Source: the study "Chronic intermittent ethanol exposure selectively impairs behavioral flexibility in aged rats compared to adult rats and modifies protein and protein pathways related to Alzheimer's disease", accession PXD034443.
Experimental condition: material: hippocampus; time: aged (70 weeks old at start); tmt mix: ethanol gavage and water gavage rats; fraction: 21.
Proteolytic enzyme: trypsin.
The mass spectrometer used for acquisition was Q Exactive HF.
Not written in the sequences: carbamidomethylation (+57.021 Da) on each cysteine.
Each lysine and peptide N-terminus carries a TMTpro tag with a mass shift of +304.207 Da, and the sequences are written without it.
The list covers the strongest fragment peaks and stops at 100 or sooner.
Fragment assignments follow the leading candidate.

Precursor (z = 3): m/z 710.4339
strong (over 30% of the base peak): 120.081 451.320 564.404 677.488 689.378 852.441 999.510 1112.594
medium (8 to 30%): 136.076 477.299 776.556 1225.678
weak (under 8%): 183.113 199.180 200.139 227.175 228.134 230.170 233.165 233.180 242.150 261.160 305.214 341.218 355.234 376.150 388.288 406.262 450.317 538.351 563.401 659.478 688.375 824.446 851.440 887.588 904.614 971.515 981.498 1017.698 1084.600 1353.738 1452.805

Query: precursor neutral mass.
In daltons, 2128.280, from (m/z − 1.00728) × 3.

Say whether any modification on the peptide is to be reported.
No, none to report.

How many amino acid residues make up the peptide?
Residues: 13.

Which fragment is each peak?
y1 +K 451.32
y2 +L 564.40
y3 +L 677.49
y4 +V 776.56
y5 +Q 904.61
y6 +L 1017.70
b1 +T 406.26
b2 +A 477.30
b4 +PD 689.38
b5 +Y 852.44
b6 +F 999.51
b7 +L 1112.59
b8 +L 1225.68
b9 +Q 1353.74
b10 +V 1452.81
y3-H2O 659.48
y5-NH3 887.59
b6-H2O 981.50
a5 824.45
a6 971.52
a7 1084.60
int LL-CO 199.18
int QV-CO 200.14
int LL 227.18
int QV 228.13
int FL-CO 233.17
int LQ 242.15
int FL 261.16
int LQV 341.22
int LLQ 355.23
int PDY 376.15
F immonium 120.08
Y immonium 136.08
whole tag 305.21

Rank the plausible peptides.
TAPDYFLLQVLLK
Chance of being right: 99%
Other contenders: nothing close